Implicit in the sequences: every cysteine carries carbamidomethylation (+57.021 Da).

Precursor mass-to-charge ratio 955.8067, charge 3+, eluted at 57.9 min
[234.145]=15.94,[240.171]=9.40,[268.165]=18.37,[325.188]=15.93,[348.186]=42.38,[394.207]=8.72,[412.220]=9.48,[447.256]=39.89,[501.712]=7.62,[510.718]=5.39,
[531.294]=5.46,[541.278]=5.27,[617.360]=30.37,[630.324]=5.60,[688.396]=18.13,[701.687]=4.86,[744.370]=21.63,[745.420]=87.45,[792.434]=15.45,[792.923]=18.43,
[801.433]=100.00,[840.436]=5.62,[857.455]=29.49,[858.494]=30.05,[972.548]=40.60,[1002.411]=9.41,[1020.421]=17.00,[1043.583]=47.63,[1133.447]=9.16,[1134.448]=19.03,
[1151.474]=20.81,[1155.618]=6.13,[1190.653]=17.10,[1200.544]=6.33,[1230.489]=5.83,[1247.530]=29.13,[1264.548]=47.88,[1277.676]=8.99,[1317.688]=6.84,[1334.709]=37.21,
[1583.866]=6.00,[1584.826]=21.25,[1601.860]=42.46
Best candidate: AGVNM[+15.9949]GANMASMIPGLGSFANLGAGIVNSK (prob. 0.50); alternatively AGVNMGANM[+15.9949]ASMIPGLGSFANLGAGIVNSK (prob. 0.45)
Too few site-determining ions to place the modification firmly.
Taxon: Nezara viridula
Measured neutral mass: 2864.398 Da
Marked peaks for the first candidate:
| m/z | ion |
|---|---|
| 234.145 | y2 |
| 348.186 | y3 |
| 447.256 | y4 |
| 617.360 | y6 |
| 688.396 | y7 |
| 745.420 | y8 |
| 972.548 | y10 |
| 1043.583 | y11 |
| 1190.653 | y12 |
| 1277.676 | y13 |
| 1334.709 | y14 |
| 1601.860 | y17 |
| 801.433 | y17 2+ |
| 1020.421 | b11 |
| 1151.474 | b12 |
| 1264.548 | b13 |
| 1317.688 | y14-NH3 |
| 1583.866 | y17-H2O |
| 1584.826 | y17-NH3 |
| 792.434 | y17-H2O 2+ |
| 792.923 | y17-NH3 2+ |
| 1002.411 | b11-H2O |
| 1133.447 | b12-H2O |
| 1134.448 | b12-NH3 |
| 1200.544 | b13-CH4SO |
| 1247.530 | b13-NH3 |
| 268.165 | internal-IPG |
| 325.188 | internal-PGLG |
| 412.220 | internal-PGLGS |

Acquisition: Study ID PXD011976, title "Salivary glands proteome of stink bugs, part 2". organism=Nezara viridula. Conditions of this sample: material: salivary glands; sex and stage: mature female; extract: soluble protein extract, trypsin digest. The protease here was trypsin. Analysis was carried out on Q Exactive Plus.